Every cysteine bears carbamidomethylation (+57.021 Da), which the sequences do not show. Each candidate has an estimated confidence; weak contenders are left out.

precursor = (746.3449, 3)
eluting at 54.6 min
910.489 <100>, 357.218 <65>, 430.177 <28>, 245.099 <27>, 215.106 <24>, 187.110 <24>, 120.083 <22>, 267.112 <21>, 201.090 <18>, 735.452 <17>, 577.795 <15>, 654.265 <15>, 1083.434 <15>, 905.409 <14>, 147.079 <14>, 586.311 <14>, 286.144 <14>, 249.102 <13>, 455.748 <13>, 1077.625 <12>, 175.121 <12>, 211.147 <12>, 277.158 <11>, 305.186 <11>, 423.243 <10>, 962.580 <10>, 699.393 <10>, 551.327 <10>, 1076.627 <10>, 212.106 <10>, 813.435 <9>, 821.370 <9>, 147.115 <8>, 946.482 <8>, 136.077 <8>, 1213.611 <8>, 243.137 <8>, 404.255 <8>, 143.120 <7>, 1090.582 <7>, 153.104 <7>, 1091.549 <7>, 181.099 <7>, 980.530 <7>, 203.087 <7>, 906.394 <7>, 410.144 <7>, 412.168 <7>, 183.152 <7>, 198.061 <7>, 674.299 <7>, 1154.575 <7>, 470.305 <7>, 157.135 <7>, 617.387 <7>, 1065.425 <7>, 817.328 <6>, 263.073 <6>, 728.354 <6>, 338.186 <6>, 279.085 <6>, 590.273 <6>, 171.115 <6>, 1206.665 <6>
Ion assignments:
  175.121 y1+ +R
  423.243 y3+ +FT
  586.311 y4+ +Y
  699.393 y5+ +L
  813.435 y6+ +N
  910.489 y7+ +P
  455.748 y7++
  1154.575 y9+ +PM[+15.9949]
  577.795 y9++
  267.112 b2+ +EH
  430.177 b3+ +Y
  674.299 b5+ +PF
  821.370 b6+ +F
  1083.434 b8+ +M[+15.9949]D
  1090.582 y9-CH4SO+
  249.102 b2-H2O+
  412.168 b3-H2O+
  1065.425 b8-H2O+
  410.144 int. FM[+15.9949]D
  654.265 int. PFFM[+15.9949]D
  120.083 F immonium
  136.077 Y immonium
Interpretation: EHYPFFM[+15.9949]DPM[+15.9949]PNLYFTR - confident, 99%
Share of listed intensity explained: 43%
Source protein: Arginine deiminase (arcA, A0AAW9JM70)
Protein positions: 144-160
Organism: Carnobacterium maltaromaticum
Measured neutral mass: 2236.013 Da
Residues whose order the peaks leave open: E1-H2, P4-F5, M7-D8, P9-M10, F15-T16
Another precursor seems to contribute: DVAENGGIALFVGTK, charge 2, m/z 745.91; its peaks: y1+ 147.115, b2+ 215.106, b3+ 286.144, y3+ 305.186, y4+ 404.255, y5+ 551.327, y7+ 735.452, y10+ 962.580, y11+ 1076.627

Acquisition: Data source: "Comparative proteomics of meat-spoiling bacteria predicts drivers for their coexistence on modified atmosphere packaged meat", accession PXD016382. The sample: material: bacterial cells; medium: meat simulation medium; time: exponential growth phase. Protease for the digest: trypsin. Which instrument and fragmentation? Q Exactive HF-X and HCD.